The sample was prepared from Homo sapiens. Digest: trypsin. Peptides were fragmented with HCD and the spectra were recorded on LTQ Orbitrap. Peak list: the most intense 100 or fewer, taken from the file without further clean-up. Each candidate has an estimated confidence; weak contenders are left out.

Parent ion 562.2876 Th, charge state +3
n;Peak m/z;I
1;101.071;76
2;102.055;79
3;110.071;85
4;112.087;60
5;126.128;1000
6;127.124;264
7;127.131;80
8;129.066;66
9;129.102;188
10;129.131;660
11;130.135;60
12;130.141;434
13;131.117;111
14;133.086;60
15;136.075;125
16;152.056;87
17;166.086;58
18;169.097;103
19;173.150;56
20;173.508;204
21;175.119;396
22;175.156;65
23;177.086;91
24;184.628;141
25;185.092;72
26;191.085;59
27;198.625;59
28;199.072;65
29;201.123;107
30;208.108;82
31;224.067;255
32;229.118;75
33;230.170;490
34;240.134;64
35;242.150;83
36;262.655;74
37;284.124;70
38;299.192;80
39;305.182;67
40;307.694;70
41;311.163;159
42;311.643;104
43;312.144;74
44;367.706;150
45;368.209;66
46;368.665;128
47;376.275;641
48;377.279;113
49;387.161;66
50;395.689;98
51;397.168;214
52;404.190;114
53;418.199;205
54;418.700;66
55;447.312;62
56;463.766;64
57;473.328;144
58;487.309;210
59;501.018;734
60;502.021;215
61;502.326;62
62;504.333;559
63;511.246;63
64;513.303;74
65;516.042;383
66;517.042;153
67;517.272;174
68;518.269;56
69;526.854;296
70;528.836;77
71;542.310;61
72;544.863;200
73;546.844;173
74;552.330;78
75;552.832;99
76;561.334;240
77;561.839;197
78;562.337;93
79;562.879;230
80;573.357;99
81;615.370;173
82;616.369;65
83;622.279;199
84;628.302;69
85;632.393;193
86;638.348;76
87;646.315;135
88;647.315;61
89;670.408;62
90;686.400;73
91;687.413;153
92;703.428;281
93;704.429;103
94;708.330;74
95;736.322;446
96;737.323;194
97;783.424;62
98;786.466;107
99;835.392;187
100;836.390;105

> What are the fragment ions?
101.071 is immonium Q; 126.128 is reporter ion; 127.124 is reporter ion; 127.131 is reporter ion; 129.131 is reporter ion; 130.135 is reporter ion; 130.141 is reporter ion; 230.170 is intact tag; 376.275 is y1; 377.279 is y1 13C; 397.168 is b1; 487.309 is y2-17; 504.333 is y2; 615.370 is y3-17; 616.369 is y3-17 13C; 622.279 is b3; 632.393 is y3; 638.348 is b4-98; 686.400 is y4-17; 703.428 is y4; 704.429 is y4 13C; 708.330 is a4; 736.322 is b4; 737.323 is b4 13C; 786.466 is y5-64; 835.392 is b5; 836.390 is b5 13C

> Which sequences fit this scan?
[TMT6plex]-S[Phospho]PQNVM[Oxidation]AQQK[TMT6plex]
Confidence: firm
Other candidates: none found

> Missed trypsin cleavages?
None present.

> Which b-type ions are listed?
b1, b3, b4 and b5.

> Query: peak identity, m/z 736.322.
What appears at m/z 736.322 is b4, namely the first 4 residues (SPQN), charge 1+.

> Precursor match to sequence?
Calculated m/z: 562.2880; error: -0.7 ppm.